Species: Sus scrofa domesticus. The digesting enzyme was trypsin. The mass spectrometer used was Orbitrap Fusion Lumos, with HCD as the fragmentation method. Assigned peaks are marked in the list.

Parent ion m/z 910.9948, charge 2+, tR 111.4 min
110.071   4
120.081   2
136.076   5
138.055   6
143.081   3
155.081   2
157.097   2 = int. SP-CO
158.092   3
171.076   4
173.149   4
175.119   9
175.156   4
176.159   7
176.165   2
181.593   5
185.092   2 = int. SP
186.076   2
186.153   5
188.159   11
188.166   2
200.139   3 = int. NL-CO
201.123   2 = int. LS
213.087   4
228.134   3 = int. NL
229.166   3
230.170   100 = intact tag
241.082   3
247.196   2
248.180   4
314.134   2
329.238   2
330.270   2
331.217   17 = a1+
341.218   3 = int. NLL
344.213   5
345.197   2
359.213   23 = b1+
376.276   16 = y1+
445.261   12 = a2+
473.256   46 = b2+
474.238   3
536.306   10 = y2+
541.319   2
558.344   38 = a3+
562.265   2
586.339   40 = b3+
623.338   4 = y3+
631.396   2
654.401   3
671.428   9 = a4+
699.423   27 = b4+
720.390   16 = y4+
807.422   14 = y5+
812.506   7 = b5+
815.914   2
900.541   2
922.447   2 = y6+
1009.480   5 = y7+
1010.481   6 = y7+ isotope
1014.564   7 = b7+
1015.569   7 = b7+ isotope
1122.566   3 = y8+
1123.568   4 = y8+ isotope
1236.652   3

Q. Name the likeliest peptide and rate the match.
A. {"(tmt)-ENLLLSDSPSC(cam)K(tmt)": "99%"}

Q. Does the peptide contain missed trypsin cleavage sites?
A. No.